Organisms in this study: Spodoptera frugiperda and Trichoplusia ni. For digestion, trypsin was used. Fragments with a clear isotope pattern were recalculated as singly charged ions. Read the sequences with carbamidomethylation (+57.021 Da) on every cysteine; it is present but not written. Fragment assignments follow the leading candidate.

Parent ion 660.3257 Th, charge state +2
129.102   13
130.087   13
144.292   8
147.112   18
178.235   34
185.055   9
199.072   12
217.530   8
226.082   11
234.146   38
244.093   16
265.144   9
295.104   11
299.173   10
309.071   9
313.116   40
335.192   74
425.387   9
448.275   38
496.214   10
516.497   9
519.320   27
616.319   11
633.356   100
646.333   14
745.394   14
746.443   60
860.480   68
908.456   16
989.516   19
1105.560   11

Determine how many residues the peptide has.
It has 12 residues.

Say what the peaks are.
y1: 147.112
y2: 234.146
y3: 335.192
y4: 448.275
y5: 519.320
y6: 633.356
y7: 746.443
y8: 860.480
y9: 989.516
y1-H2O: 129.102
y1-NH3: 130.087
b2-H2O: 199.072
b3-H2O: 313.116
internal NE-H2O: 226.082
internal NE: 244.093
internal LNA: 299.173

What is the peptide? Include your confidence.
- ESNENLNALTSK - 99%

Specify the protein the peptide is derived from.
Laminin subunit beta-2 (LOC113508286, A0A7E5X3R8, Trichoplusia ni), residues 1271 to 1282.

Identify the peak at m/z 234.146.
That's y2 at m/z 234.146, in other words the last 2 residues (SK), charge 1+.

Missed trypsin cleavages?
There are none.

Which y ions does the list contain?
y1, y2, y3, y4, y5, y6, y7, y8 and y9.